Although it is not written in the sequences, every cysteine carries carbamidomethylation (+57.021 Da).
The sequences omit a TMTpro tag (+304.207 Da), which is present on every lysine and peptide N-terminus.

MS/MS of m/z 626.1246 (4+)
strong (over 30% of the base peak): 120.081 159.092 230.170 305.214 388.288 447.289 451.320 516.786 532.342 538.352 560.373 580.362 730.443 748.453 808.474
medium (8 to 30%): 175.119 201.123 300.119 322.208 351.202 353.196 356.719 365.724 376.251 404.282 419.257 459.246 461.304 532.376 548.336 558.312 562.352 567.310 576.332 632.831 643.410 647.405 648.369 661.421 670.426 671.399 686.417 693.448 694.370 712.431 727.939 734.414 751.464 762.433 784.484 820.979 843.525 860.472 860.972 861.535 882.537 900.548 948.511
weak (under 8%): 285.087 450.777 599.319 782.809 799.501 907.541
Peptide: AAITSIWDKVDLEK (confidence 0.99)
Mods: only the fixed ones; Calculated mass: 2500.4723 Da; Backbone bonds with an ion: 13 of 13; Measured neutral mass: 2500.469 Da
Marked peaks:
m/z 159.092: W immonium
m/z 201.123: SI internal
m/z 305.214: tag ion
m/z 376.251: b1
m/z 447.289: b2
m/z 451.320: y1
m/z 532.376: a3
m/z 548.336: DK internal
m/z 560.373: b3
m/z 562.352: y2-H2O
m/z 580.362: y2
m/z 643.410: b4-H2O
m/z 647.405: DKV internal
m/z 661.421: b4
m/z 670.426: y6²⁺
m/z 693.448: y3
m/z 727.939: y7²⁺
m/z 730.443: b5-H2O
m/z 734.414: WDK internal
m/z 748.453: b5
m/z 762.433: DKVD internal
m/z 808.474: y4
m/z 820.979: y8²⁺
m/z 843.525: b6-H2O
m/z 861.535: b6
m/z 907.541: y5
Probably co-isolated: NIPGITLLNVSK (3+, m/z 626.39): b2 532.342, y2 538.352, b4 686.417, y4 751.464, b5 799.501, b6 900.548

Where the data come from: organism=Mus musculus. Digestion enzyme: trypsin. Which instrument? Q Exactive HF.